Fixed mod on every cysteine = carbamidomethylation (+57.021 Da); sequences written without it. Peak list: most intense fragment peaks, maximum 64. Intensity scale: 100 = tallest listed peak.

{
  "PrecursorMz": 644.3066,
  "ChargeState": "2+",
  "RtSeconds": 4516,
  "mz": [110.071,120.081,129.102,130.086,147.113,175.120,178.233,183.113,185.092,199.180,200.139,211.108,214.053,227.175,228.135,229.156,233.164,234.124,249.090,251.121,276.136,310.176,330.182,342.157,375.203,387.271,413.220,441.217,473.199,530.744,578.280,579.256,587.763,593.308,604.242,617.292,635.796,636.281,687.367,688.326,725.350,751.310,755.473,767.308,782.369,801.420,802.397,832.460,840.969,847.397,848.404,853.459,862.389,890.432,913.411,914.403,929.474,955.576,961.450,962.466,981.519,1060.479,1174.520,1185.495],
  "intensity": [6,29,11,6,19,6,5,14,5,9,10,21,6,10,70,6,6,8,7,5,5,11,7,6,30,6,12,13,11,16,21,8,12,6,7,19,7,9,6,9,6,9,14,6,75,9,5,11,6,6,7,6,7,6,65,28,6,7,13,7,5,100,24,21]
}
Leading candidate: LNFMGFHMYK (99%)
Mods: none | Molecular formula: C61H86N14O13S2 | Explained intensity: 63% | Bonds covered: 9 of 9 | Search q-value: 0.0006 | Measured neutral mass: 1286.599 Da | Cleavage: one end was not made by the enzyme | Stretches of unproven order: none
Peak assignments:
m/z 110.071: H immonium
m/z 120.081: F immonium
m/z 129.102: y1-H2O
m/z 130.086: y1-NH3
m/z 147.113: y1
m/z 200.139: a2
m/z 211.108: b2-NH3
m/z 228.135: b2
m/z 310.176: y2
m/z 342.157: int(GFH)
m/z 375.203: b3
m/z 441.217: y3
m/z 473.199: int(MGFH)
m/z 530.744: y8++
m/z 578.280: y4
m/z 579.256: y9-NH3++
m/z 587.763: y9++
m/z 635.796: precursor-NH3++
m/z 725.350: y5
m/z 782.369: y6
m/z 847.397: b7
m/z 913.411: y7
m/z 1060.479: y8
m/z 1174.520: y9

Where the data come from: Proteins were digested with trypsin. Peptides were fragmented with HCD and the spectra were recorded on Orbitrap Fusion Lumos.